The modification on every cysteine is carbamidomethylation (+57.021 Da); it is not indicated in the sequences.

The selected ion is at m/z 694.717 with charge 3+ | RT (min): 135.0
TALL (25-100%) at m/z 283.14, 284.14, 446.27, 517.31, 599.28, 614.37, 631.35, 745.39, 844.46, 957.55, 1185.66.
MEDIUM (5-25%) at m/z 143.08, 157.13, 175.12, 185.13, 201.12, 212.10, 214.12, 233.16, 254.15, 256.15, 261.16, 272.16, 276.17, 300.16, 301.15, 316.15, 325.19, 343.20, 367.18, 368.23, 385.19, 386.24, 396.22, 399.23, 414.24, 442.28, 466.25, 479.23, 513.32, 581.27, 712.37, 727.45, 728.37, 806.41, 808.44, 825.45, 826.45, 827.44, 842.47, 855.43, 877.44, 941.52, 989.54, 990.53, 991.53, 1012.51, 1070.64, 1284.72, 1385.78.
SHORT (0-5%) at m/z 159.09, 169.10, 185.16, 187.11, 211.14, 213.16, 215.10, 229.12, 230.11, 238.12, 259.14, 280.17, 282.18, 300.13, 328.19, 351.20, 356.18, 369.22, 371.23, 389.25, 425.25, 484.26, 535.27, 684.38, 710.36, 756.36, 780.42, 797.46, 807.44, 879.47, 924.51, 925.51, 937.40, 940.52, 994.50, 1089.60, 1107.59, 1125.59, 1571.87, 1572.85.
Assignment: AAASLPWTVDILVNNAGITR
Estimated confidence: 99%
Could also be: none
Mods: none; Elemental formula: C93H152N26O28; Monoisotopic mass: 2081.1269 Da; Explained intensity: 70%; Bonds covered: 18 of 19; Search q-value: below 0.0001; Neutral mass: 2081.129 Da
Annotation: b2 = 143.08, immonium W = 159.09, y1 = 175.12, LV-CO internal = 185.16, VD-CO internal = 187.11, SL internal = 201.12, LP internal = 211.14, AAS-H2O internal = 212.10, LV internal = 213.16, b3 = 214.12, VD internal = 215.10, DI internal = 229.12, AAS internal = 230.11, ASL-H2O internal = 254.15, PW-CO internal = 256.15, y2-NH3 = 259.14, ASL internal = 272.16, y2 = 276.17, b4-H2O = 283.14, PW internal = 284.14, b4 = 301.15, TVD internal = 316.15, VDI internal = 328.19, AASL internal = 343.20, PWT-H2O internal = 367.18, ASLP internal = 369.22, PWT internal = 385.19, a5 = 386.24, y3 = 389.25, b5-H2O = 396.22, b5 = 414.24, y4 = 446.27, SLPW internal = 484.26, y5 = 517.31, PWTVD internal = 599.28, y6 = 631.35, y13-H2O^2 = 684.38, PWTVDI internal = 712.37, y7-NH3 = 728.37, y7 = 745.39, y8-H2O = 826.45, y8-NH3 = 827.44, y8 = 844.46, b9-H2O = 879.47, y9-NH3 = 940.52, y9 = 957.55, b10-H2O = 994.50, b10 = 1012.51, b11-H2O = 1107.59, b11 = 1125.59, y11 = 1185.66, y12 = 1284.72, y13 = 1385.78, y14 = 1571.87

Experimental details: Conditions of this sample: organism: Bdellovibrio bacteriovorus; material: cells; extract: whole cell extract; method: Q Exactive, HCD, 120 min gradient. Proteins were digested with trypsin. Method used for fragmentation: HCD.